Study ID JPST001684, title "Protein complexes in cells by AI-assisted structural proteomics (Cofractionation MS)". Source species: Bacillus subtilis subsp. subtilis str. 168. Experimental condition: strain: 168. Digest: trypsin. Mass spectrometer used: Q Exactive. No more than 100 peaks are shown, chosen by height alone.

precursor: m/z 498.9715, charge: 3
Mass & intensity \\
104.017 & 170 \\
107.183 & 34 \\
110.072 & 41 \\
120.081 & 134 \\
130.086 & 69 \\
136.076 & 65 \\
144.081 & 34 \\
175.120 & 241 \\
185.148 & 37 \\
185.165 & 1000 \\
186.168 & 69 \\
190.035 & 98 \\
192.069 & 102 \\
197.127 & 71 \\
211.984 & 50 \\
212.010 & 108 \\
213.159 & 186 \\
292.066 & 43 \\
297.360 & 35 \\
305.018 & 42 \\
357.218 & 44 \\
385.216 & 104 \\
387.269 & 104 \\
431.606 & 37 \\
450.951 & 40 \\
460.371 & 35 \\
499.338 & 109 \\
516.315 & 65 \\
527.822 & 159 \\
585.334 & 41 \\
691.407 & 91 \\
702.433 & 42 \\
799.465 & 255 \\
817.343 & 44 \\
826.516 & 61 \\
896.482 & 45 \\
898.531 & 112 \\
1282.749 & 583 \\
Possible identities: {"LVIDRVPSVEIVR": "almost certain, 99%"}
Modified residues: none; Monoisotopic mass: 1493.8930 Da; Error: -0.2 ppm; Explained intensity: 67%; Bonds covered: 9 of 12; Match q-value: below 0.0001
Explained peaks:
175.120,y1
387.269,y3
516.315,y4
799.465,y7
898.531,y8
527.822,y9++
585.334,y10++
1282.749,y11
691.407,y12++
213.159,b2
185.165,a2
197.127,internal VP
385.216,internal IDR
186.168,a2 iso1